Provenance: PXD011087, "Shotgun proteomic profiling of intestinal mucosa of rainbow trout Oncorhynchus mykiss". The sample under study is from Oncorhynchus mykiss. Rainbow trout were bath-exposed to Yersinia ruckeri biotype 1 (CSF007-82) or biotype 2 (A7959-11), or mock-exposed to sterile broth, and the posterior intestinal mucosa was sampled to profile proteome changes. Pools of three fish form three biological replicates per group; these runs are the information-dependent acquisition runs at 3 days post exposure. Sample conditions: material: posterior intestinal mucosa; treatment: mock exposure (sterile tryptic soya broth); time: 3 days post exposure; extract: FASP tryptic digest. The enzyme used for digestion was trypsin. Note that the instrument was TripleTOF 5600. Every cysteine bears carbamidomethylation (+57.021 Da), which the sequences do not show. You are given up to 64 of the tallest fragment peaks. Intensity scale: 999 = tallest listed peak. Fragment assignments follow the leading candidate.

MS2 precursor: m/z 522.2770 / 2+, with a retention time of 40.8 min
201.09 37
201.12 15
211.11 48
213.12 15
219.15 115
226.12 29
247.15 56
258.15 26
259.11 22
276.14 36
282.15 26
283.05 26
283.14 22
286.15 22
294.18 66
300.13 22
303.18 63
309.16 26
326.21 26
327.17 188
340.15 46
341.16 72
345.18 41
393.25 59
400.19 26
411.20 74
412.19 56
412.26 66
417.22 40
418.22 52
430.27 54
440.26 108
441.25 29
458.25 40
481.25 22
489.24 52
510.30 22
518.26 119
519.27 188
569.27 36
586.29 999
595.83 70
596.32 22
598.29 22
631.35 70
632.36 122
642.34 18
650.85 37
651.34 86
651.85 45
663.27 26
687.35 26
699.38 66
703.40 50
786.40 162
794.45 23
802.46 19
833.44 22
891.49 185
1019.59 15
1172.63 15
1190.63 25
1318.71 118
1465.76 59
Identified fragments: 201.09 int EA | 286.15 y_3-17 | 303.18 y_3 | 327.17 b_4-18 | 345.18 b_4 | 440.26 b_5-18 | 441.25 y_9-18(2+) | 489.24 y_5 | 569.27 y_6-17 | 586.29 y_6 | 699.38 y_7 | 786.40 y_8
Ranked matches: {"SGLSIPGEAGR": 0.99}
Modifications: none
Molecular formula: C43H74N14O16
Intensity explained: 41%
Cleavages seen: 5 of 10
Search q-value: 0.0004